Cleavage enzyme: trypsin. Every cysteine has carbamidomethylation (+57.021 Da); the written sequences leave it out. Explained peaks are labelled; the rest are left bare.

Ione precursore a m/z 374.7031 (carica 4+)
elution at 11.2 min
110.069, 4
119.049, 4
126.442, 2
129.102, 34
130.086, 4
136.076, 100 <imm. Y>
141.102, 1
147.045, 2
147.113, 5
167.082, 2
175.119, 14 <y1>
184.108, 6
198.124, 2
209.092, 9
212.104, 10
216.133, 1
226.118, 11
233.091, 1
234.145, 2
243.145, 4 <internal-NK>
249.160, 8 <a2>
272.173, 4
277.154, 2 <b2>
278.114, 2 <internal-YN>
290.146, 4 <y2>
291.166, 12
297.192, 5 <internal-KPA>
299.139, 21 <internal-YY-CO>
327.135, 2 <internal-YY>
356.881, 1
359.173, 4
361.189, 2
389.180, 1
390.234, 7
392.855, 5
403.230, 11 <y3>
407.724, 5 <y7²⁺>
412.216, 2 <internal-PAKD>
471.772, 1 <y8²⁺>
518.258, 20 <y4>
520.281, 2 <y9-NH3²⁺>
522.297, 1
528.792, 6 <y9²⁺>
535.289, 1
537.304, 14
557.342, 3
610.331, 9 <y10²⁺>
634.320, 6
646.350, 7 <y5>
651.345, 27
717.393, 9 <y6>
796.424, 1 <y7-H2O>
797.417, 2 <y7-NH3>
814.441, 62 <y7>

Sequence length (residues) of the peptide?
Peptide length = 12 residues.

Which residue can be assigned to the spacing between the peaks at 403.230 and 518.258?
The two peaks differ by 115.028; this matches aspartate (D), residue mass 115.027.

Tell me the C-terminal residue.
The residue is arginine (R).

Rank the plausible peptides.
* IYYNKPAKDLDR: 0.99

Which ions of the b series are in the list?
b2.

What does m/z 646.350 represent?
The peak at m/z 646.350 is y5: the last 5 residues (KDLDR), charge 1+.

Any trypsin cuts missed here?
The missed-cleavage count is 1, with no cut after K8.